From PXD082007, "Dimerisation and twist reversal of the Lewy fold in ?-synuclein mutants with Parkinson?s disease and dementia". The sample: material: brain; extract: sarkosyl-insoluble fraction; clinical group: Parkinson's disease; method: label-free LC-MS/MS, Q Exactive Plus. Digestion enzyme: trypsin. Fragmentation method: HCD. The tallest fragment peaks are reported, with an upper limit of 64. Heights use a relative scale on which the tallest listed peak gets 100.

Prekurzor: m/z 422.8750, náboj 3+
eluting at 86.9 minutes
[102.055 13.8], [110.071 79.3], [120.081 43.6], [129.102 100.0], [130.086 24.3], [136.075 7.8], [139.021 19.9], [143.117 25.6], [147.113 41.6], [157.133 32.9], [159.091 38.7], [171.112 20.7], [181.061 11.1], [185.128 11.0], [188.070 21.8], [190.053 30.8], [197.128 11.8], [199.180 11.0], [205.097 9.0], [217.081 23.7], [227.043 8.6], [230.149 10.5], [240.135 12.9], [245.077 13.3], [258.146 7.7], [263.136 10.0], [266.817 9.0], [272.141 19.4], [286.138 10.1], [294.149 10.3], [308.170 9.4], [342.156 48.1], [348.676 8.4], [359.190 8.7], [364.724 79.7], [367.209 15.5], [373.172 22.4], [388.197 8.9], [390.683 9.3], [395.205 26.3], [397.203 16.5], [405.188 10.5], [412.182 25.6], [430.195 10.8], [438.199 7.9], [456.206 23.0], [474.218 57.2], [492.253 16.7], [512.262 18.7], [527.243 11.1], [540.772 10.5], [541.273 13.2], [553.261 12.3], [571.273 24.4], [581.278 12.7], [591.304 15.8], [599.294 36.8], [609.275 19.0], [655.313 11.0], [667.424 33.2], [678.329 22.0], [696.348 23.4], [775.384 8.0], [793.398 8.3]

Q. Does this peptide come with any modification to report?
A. No reportable modification.

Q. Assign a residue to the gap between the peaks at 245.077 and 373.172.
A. Gap of 128.095 observed, consistent with residue mass 128.095 for lysine (K).

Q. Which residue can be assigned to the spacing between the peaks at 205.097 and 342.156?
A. They sit 137.059 apart, and that matches histidine (H) (residue mass 137.059).

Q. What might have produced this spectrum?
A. DEKTPPSGLHW [0.99]

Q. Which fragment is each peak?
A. 102.055 imm E; 110.071 imm H; 159.091 imm W; 205.097 y1; 217.081 a2; 240.135 internal-SGL-H2O; 245.077 b2; 258.146 internal-SGL; 286.138 b5^2+; 308.170 internal-GLH; 342.156 y2; 348.676 y6^2+; 359.190 internal-EKT; 373.172 b3; 388.197 y7-H2O^2+; 395.205 internal-SGLH; 397.203 y7^2+; 456.206 b4-H2O; 474.218 b4; 492.253 internal-PSGLH; 512.262 y4; 553.261 b5-H2O; 571.273 b5; 581.278 y5-H2O; 599.294 y5; 678.329 y6-H2O; 696.348 y6; 775.384 y7-H2O; 793.398 y7